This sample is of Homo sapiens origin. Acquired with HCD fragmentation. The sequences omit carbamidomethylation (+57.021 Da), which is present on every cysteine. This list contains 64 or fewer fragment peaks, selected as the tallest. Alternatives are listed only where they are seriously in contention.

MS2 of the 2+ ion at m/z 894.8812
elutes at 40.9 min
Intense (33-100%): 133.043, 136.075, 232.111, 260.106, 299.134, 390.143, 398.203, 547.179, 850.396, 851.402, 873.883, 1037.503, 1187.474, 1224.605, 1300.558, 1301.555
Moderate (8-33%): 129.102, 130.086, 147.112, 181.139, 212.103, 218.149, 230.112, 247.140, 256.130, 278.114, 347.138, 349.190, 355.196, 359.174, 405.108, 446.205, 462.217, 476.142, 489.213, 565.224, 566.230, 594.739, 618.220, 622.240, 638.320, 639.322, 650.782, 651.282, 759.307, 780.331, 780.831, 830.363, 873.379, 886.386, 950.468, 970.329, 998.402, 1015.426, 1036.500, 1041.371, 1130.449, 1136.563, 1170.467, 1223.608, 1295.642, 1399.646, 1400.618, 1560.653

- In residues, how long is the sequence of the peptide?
  Residues: 15.

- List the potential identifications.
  {"[Carbamyl]-SVCVLGDQQHCDEAK": "99%"}

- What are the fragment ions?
  1187.474 = y10; 1301.555 = y11 13C; 1300.558 = y11; 390.143 = b3; 133.043 = imm C(cam); 489.213 = b4; 759.307 = y6; 212.103 = b2-H2O; 476.142 = CDEA internal; 622.240 = y5; 218.149 = y2; 147.112 = y1; 230.112 = b2; 998.402 = y8-NH3; 1015.426 = y8; 405.108 = CDE internal; 1130.449 = y9; 462.217 = y4; 650.782 = y11²⁺; 780.331 = y13²⁺; 129.102 = y1-H2O; 130.086 = y1-NH3; 359.174 = VCV internal

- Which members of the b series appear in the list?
  b2, b3 and b4.

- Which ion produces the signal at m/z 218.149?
  m/z 218.149 corresponds to y2, i.e. the last 2 residues (AK), charge 1+.

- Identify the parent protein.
  Large ribosomal subunit protein uL1 (RPL10A, P62906), residues 64 to 78.